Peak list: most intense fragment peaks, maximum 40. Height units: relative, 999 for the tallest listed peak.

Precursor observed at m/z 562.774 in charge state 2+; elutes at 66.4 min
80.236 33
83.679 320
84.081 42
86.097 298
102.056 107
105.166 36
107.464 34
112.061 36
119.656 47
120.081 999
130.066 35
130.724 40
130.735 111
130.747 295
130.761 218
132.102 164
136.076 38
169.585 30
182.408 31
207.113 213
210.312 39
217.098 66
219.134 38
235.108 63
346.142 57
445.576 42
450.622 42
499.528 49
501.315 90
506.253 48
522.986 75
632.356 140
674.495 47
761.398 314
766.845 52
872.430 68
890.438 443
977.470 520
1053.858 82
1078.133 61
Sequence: FSEEMNRVL (prob. 0.99)
Chemical formula: C48H77N13O16S; Monoisotopic mass: 1123.5332 Da; Share of listed intensity explained: 65%; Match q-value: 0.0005; Observed mass: 1123.533 Da; Residues the ladder does not order: N6-V8
Ions assigned: 120.081 imm F | 977.470 y(8) | 890.438 y(7) | 761.398 y(6) | 86.097 imm L/I | 207.113 a(2) | 132.102 y(1) | 632.356 y(5) | 102.056 imm E | 501.315 y(4) | 872.430 y(7)-H2O | 217.098 b(2)-H2O | 235.108 b(2) | 346.142 b(3)-H2O

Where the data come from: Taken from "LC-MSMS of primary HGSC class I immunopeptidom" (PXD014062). Species of origin: Homo sapiens. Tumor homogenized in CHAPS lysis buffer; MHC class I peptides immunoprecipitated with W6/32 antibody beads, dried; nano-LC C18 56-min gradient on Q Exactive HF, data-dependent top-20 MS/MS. Recorded for this sample: material: ovarian tumor tissue; clinical group: high-grade serous ovarian carcinoma; extract: MHC class I immunoprecipitated peptides (W6/32). Enzyme: none (no digestion step). The instrument in this experiment was Q Exactive HF.